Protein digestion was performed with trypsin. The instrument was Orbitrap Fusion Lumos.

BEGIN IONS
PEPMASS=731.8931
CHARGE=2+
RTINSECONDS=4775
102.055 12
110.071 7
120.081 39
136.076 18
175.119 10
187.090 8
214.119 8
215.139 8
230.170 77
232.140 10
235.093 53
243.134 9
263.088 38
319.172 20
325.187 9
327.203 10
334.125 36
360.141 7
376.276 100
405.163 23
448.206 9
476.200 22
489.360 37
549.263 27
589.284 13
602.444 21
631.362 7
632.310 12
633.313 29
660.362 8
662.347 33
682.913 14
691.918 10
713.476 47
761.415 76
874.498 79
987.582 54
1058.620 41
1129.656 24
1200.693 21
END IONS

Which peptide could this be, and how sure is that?
C(+45.99)LAAALIVLTESGR (99%)

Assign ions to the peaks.
102.055: imm E; 175.119: y1; 214.119: int AAA; 215.139: int LT; 232.140: y2; 235.093: a2; 263.088: b2; 319.172: y3; 327.203: int LAAA; 334.125: b3; 405.163: b4; 448.206: a5; 476.200: b5; 549.263: y5; 589.284: b6; 662.347: y6; 761.415: y7; 874.498: y8; 987.582: y9; 1058.620: y10; 1129.656: y11; 1200.693: y12

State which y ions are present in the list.
y1, y2, y3, y5, y6, y7, y8, y9, y10, y11 and y12.

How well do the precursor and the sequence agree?
Theoretical m/z = 731.8915, thus error = +2.2 ppm.